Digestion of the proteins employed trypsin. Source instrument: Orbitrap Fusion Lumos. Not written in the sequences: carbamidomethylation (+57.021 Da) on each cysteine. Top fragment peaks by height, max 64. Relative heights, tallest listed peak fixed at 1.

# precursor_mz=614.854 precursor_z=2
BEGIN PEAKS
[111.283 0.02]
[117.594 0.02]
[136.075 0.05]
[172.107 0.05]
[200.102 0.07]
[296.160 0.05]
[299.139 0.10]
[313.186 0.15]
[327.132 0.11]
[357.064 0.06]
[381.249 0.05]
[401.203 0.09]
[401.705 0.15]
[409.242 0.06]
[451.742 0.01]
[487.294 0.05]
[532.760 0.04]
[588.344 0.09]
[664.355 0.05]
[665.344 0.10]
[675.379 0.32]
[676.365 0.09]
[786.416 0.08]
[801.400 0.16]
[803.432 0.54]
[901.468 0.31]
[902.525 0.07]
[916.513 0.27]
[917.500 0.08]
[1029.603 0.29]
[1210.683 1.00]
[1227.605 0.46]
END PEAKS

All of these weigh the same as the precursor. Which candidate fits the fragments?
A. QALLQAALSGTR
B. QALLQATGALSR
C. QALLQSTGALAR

C, namely QALLQSTGALAR. Matched ions (b and y): 6 for A, 6 for B and 8 for C.

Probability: 99%
Fragment annotation: y5 (487.294) | y6 (588.344) | y7 (675.379) | y8 (803.432) | y9 (916.513) | y10 (1029.603) | b2 (200.102) | b3 (313.186) | y8-NH3 (786.416) | b3-NH3 (296.160) | b4-NH3 (409.242) | a2 (172.107)